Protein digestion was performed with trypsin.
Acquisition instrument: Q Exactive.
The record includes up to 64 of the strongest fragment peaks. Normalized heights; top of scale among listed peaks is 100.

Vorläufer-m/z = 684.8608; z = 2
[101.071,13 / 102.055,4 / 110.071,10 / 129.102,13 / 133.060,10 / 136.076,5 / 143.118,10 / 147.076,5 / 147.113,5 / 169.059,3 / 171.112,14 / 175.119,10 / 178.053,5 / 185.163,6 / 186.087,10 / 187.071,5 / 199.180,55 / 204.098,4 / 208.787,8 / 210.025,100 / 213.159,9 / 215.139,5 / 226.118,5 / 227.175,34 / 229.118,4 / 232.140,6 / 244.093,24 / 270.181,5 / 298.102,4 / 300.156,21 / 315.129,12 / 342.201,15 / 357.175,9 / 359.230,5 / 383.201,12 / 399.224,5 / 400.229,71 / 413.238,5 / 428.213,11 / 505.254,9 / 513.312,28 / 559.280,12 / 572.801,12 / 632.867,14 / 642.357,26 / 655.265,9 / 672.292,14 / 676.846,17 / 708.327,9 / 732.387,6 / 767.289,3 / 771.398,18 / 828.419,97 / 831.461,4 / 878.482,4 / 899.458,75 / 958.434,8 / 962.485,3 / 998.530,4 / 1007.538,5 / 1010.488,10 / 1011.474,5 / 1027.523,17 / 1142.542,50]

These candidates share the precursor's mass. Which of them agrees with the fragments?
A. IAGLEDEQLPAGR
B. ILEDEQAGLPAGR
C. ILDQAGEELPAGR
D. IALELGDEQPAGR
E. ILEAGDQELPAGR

ILDQAGEELPAGR, option C. For the b and y ions, the match counts are 4 for A, 6 for B, 12 for C, 3 for D and 7 for E.

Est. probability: 99%
Explained peaks: [(101.07, "imm(Q)"), (102.06, "imm(E)"), (169.06, "int(GE-H2O)"), (175.12, "y1"), (187.07, "int(GE)"), (199.18, "a2"), (226.12, "int(PAG)"), (227.18, "b2"), (229.12, "int(LD)"), (232.14, "y2"), (244.09, "int(DQ)"), (315.13, "int(DQA)"), (342.20, "b3"), (357.18, "int(LDQ)"), (383.20, "y4-NH3"), (400.23, "y4"), (428.21, "int(LDQA)"), (505.25, "y10-H2O 2+"), (513.31, "y5"), (642.36, "y6"), (771.40, "y7"), (828.42, "y8"), (899.46, "y9"), (1010.49, "y10-NH3"), (1027.52, "y10"), (1142.54, "y11")]